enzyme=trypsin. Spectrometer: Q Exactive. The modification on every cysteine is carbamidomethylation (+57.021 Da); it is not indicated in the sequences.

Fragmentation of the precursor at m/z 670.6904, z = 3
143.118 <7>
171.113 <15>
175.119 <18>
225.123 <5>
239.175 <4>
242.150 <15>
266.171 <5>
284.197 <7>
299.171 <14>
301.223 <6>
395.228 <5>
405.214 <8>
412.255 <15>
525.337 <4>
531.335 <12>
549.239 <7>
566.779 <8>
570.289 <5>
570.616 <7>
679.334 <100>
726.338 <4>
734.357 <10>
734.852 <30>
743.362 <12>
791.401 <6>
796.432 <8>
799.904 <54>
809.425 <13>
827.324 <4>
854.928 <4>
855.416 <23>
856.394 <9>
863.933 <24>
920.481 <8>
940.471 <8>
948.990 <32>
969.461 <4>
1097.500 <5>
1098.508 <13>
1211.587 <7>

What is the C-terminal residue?
Arginine, i.e. R.

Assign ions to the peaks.
a2 143.118
b2 171.113
y1 175.119
int LQ 242.150
y4++ 266.171
b3 284.197
int GLQ 299.171
b4-NH3 395.228
y6++ 405.214
b4 412.255
b5 525.337
y4 531.335
int PQHAD 549.239
y9++ 566.779
y11++ 679.334
y12-H2O++ 734.357
y12-NH3++ 734.852
y12++ 743.362
y13++ 799.904
y6 809.425
y14-H2O++ 854.928
y14-NH3++ 855.416
y14++ 863.933
y15++ 920.481
y16-NH3++ 940.471
y16++ 948.990

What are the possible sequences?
{"IGLQLQPQHADYDSIRR": "99%"}

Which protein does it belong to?
Luciferase-like domain-containing protein (RAM_11815, A0A9R0NUG8), residues 8 to 24.

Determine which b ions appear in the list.
b2, b3, b4 and b5.